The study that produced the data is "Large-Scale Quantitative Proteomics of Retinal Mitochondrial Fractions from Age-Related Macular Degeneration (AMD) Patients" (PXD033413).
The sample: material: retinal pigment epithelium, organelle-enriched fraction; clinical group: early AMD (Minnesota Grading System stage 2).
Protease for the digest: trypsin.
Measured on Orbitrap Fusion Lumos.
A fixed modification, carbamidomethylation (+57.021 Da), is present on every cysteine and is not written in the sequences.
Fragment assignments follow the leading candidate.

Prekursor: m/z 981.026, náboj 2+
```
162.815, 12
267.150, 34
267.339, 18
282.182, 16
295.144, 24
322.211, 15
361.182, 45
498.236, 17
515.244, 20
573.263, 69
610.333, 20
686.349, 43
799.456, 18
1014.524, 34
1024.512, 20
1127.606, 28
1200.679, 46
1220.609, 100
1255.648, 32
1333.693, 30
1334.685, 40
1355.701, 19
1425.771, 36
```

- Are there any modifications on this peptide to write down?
  No.

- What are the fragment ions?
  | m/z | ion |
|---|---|
| 361.18 | y3 |
| 573.26 | y5 |
| 686.35 | y6 |
| 1014.52 | y9 |
| 1127.61 | y10 |
| 1255.65 | y11 |
| 1425.77 | y13 |
| 295.14 | b2 |
| 267.15 | a2 |

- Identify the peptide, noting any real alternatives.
    FFLQGIQLNTILPDARD - high

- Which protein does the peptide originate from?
  Lysosome-associated membrane glycoprotein 1 (LAMP1, P11279), residues 299 to 315.

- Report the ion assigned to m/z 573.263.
  That peak, m/z 573.263, is y5: the last 5 residues (PDARD), charge 1+.

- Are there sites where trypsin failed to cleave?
  No cut occurred after R16, so the count is 1.